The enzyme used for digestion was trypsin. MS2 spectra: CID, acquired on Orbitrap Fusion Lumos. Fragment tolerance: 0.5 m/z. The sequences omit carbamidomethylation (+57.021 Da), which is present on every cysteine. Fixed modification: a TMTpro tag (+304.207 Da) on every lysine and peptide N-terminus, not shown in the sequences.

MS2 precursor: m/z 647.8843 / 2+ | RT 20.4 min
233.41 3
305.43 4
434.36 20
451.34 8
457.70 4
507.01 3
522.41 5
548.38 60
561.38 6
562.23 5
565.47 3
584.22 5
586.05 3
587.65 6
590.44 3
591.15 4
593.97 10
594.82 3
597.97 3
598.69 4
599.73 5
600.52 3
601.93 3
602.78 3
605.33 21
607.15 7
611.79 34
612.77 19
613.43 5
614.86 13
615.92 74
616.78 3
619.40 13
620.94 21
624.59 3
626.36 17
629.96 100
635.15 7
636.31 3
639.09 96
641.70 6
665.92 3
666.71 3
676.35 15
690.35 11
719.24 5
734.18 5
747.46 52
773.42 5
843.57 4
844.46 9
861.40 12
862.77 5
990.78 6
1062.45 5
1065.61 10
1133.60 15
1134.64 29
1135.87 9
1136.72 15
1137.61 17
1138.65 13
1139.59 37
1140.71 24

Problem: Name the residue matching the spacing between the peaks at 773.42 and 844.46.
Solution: Delta = 71.04; match: alanine (A) (residue mass 71.04).

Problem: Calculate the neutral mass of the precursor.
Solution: 1293.754 Da, obtained as 2 × (m/z − 1.00728).

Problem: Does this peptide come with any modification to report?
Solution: Modifications to report: none.

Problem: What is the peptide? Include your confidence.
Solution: QDGPAAK (85%); alternatively QDGAPAK (5%)
The order of two neighbouring residues is in doubt.

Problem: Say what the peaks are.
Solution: 434.36 (y1-NH3), 451.34 (y1), 522.41 (y2), 548.38 (b2), 605.33 (b3), 639.09 (parent-H2O(2+)), 690.35 (y4), 747.46 (y5), 773.42 (b5), 844.46 (b6)

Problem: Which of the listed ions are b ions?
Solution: b2, b3, b5 and b6.

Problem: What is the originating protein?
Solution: G-patch domain and KOW motifs-containing protein (GPKOW, Q92917), residues 340 to 346.